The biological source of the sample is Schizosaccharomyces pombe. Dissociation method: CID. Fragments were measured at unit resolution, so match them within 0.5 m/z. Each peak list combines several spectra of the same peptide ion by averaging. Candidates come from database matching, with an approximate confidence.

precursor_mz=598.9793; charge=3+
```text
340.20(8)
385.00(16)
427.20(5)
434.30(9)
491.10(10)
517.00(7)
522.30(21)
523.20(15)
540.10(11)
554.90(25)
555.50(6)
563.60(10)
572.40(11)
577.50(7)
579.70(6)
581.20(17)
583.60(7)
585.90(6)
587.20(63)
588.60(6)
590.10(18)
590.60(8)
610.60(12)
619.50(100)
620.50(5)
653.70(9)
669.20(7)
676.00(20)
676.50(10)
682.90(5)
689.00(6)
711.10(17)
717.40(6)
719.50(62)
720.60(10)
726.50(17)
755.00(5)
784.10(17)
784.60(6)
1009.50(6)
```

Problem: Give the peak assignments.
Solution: [(385.00, "y6 2+"), (434.30, "y7 2+ +V"), (491.10, "y8 2+ +L"), (554.90, "y9 2+ +Q"), (619.50, "y10 2+ +E"), (676.00, "y11 2+ +L"), (719.50, "y12 2+ +S"), (784.10, "y13 2+ +E"), (340.20, "b3-H2O"), (427.20, "b4-H2O"), (669.20, "b6-H2O"), (1009.50, "b9-H2O")]

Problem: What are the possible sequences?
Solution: EVESLEQLVHEQLNK
Chance of being right: 99%

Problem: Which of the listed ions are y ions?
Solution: y6, y7, y8, y9, y10, y11, y12 and y13.

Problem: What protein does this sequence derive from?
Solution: Uncharacterized protein C27B12.07 (pi071, O42997), residues 165 to 179.

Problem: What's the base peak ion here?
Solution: For m/z 619.50, the assignment is y10 2+: the last 10 residues (EQLVHEQLNK), charge 2+.